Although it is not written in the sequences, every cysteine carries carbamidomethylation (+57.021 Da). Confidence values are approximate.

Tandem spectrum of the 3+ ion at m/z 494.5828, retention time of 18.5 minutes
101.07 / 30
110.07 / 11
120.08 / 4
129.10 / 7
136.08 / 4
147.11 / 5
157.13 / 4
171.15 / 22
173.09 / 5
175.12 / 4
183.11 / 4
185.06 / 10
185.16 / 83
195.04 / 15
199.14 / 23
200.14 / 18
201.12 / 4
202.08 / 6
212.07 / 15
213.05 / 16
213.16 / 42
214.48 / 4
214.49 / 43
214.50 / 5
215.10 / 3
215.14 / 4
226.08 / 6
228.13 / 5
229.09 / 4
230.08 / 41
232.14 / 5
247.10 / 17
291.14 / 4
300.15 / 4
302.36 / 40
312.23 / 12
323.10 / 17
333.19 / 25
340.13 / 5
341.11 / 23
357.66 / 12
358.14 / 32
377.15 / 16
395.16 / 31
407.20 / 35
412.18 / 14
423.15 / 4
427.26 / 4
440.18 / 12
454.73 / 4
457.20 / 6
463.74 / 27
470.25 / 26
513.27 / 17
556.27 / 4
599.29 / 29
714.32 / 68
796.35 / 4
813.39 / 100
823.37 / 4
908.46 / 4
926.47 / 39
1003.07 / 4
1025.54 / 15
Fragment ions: [(101.07, "Q immonium"), (110.07, "H immonium"), (171.15, "int VV-CO"), (175.12, "y1"), (185.16, "int VI-CO"), (199.14, "int VV"), (200.14, "int QV-CO"), (202.08, "a2"), (212.07, "b2-H2O"), (213.05, "b2-NH3"), (213.16, "int VI"), (215.10, "int VD"), (228.13, "int QV"), (230.08, "b2"), (232.14, "y2"), (291.14, "y5-H2O^2+"), (300.15, "y5^2+"), (312.23, "int VVI"), (333.19, "y3"), (340.13, "b3-H2O"), (341.11, "b3-NH3"), (357.66, "y6^2+"), (358.14, "b3"), (407.20, "y7^2+"), (427.26, "int VIVD"), (440.18, "b4-NH3"), (454.73, "y8-H2O^2+"), (457.20, "b4"), (463.74, "y8^2+"), (470.25, "y4"), (513.27, "y9^2+"), (556.27, "b5"), (599.29, "y5"), (714.32, "y6"), (796.35, "y7-NH3"), (813.39, "y7"), (908.46, "y8-H2O"), (926.47, "y8"), (1025.54, "y9")]
Best candidate: DNQVVIVDEHTGR (high)
Mods: none
Formula: C61H100N20O23
Monoisotopic mass: 1480.7270 Da
Error: -0.3 ppm
Matched intensity: 75%
Bonds covered: 11 of 12
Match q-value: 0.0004
Organism: Legionella pneumophila
Observed mass: 1480.727 Da
Stretches of unproven order: D1-N2

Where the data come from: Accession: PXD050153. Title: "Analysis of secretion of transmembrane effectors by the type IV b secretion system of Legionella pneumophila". Sampled organism(s): Legionella pneumophila. Cleavage enzyme: trypsin. These are HCD spectra acquired on Q Exactive.